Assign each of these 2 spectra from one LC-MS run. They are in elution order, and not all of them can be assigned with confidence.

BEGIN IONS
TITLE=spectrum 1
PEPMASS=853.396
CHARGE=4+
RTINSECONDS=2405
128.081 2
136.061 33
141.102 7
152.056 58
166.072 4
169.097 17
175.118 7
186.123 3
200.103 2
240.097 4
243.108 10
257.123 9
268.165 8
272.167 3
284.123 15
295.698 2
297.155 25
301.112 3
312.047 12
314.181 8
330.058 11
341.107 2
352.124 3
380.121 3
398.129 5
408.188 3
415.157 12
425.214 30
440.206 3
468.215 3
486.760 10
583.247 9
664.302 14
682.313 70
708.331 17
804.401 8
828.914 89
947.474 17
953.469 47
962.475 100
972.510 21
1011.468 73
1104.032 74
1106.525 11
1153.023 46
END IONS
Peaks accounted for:
  962.475 y18-H3PO4++
  828.914 y15++
  1104.032 y21-H3PO4++
  1011.468 y18++
  682.313 b8
  1153.023 y21++
  425.214 int(PAQQ)
  297.155 int(PAQ)
  972.510 y9
  169.097 int(PA)
  284.123 int(DPA)
  664.302 b8-H2O
  415.157 b5
  1106.525 b12
  486.760 y9++
  243.108 b3
  583.247 b7
  257.123 int(QQ)
  314.181 y5-NH3++
  268.165 int(PAV)
  141.102 int(PA-CO)
  175.118 y1
  398.129 b5-NH3
  301.112 int(QGD)
  200.103 int(AQ)
Candidate: GGQGDPAVPAQQPADPST(ph)PERQSSPSGSEQLVR (likely, 65%) or GGQGDPAVPAQQPADPS(ph)TPERQSSPSGSEQLVR (long shot, 20%)
Source protein: Zinc finger protein 185 (ZNF185, O15231) | Organism: Homo sapiens | Precursor neutral mass: 3409.555 Da

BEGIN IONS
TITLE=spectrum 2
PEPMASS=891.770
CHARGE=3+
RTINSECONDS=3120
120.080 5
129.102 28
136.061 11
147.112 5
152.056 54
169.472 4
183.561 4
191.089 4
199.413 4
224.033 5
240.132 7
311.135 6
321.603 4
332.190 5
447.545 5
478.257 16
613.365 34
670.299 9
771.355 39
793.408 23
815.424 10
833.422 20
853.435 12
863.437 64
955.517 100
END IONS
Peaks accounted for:
  955.517 y10
  863.437 y17++
  613.365 y6
  129.102 y1-H2O
  478.257 y10++
  240.132 b2-NH3
  332.190 y3
  120.080 b2-H2O++
  147.112 y1
Candidate: QKYLSFT(ph)PPEKDGFPSGTPALNAK (long shot, 30%) or QKYLS(ph)FTPPEKDGFPSGTPALNAK (long shot, 20%) or QKY(ph)LSFTPPEKDGFPSGTPALNAK (long shot, 10%)
Precursor neutral mass: 2672.288 Da

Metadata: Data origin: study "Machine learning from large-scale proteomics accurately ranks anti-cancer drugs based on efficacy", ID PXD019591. The sample comes from Homo sapiens. The sample: material: cancer cell line. The digesting enzyme was trypsin. Mass spectrometer used: Q Exactive Plus.